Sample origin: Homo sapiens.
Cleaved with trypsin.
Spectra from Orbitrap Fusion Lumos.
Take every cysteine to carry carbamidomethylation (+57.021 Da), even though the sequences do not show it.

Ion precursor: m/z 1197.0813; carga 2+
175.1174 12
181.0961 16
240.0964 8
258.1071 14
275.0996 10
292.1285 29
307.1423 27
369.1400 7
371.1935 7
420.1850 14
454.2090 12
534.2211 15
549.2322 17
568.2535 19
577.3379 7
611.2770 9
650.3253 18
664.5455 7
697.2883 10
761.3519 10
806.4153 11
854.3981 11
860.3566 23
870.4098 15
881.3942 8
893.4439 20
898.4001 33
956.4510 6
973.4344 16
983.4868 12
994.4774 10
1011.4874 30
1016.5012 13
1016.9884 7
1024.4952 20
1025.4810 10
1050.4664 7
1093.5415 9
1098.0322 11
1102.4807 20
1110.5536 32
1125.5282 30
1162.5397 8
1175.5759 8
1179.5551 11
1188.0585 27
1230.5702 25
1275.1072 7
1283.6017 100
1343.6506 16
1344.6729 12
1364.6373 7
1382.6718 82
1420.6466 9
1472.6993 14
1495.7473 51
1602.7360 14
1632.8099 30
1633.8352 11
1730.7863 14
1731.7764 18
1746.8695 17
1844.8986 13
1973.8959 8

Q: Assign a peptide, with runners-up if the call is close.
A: PTYGDLNHLVSATMSGVTTCLR
Confidence in the match: almost certain, 99%

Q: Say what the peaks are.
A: 175.1174: y1 +R | 650.3253: y5 | 806.4153: y7 +GV | 893.4439: y8 +S | 1024.4952: y9 +M | 1125.5282: y10 +T | 1283.6017: y12 +SA | 1382.6718: y13 +V | 1495.7473: y14 +L | 1632.8099: y15 +H | 1746.8695: y16 +N | 1016.5012: y19^2 +GDL | 1098.0322: y20^2 +Y | 534.2211: b5 | 761.3519: b7 +LN | 898.4001: b8 +H | 1011.4874: b9 +L | 1110.5536: b10 +V | 1844.8986: b18 | 1179.5551: y11-NH3 | 181.0961: b2-H2O | 881.3942: b8-NH3 | 994.4774: b9-NH3 | 1093.5415: b10-NH3 | 870.4098: a8 | 983.4868: a9 | 1188.0585: p-H2O^2

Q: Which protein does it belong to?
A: Tubulin beta-4A chain (TUBB4A, P04350), residues 220 to 241; it is shared, with other genes numbering 6.

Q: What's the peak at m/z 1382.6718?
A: m/z 1382.6718 corresponds to y13, i.e. the last 13 residues (VSATMSGVTTCLR), charge 1+.